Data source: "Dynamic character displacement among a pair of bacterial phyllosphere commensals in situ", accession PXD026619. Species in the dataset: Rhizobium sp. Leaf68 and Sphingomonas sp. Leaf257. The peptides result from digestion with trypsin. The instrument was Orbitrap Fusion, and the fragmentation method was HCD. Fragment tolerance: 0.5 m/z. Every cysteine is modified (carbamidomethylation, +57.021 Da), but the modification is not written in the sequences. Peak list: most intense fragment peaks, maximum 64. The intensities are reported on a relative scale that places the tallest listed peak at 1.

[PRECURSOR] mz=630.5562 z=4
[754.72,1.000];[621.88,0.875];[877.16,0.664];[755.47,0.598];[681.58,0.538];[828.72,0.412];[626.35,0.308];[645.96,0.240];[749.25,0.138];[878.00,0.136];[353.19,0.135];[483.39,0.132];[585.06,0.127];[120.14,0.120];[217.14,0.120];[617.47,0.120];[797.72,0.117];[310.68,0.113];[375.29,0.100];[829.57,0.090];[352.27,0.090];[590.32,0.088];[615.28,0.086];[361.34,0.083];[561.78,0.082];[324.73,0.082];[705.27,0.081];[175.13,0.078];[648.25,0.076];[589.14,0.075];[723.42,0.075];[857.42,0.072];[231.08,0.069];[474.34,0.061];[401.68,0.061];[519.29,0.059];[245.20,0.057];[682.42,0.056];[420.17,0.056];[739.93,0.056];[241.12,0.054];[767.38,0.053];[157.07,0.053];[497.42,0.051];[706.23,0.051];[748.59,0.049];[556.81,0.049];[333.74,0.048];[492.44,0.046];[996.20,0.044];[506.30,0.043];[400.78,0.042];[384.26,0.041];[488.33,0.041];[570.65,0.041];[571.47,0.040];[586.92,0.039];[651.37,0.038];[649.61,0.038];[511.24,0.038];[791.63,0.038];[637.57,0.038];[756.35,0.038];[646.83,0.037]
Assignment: EEGGRHTPFFANYRPQFYFR (confident, 99%)
Monoisotopic mass: 2518.1931 Da | Precursor error: +1.0 ppm | Cleavages seen: 10 of 19 | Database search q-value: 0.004 | Protein match: Elongation factor Tu (tuf, A0A147J9N6) | Residues: 318-337 | Residues the ladder does not order: E2-R5, N12-R14, P15-F19
Ions assigned:
mz,ion
175.13,y1
857.42,y6
645.96,y9++
681.58,y10++
828.72,y12++
877.16,y13++
585.06,y13+++
996.20,y15++
797.72,y19+++
333.74,b6++
767.38,b7
384.26,b7++
506.30,b9++
157.07,y1-H2O
241.12,b2-H2O
511.24,b5-H2O
648.25,b6-H2O
749.25,b7-H2O
231.08,a2
615.28,b11++ or y4-NH3
754.72,y18+++ or y11++
626.35,prec-H2O++++
120.14,imm. F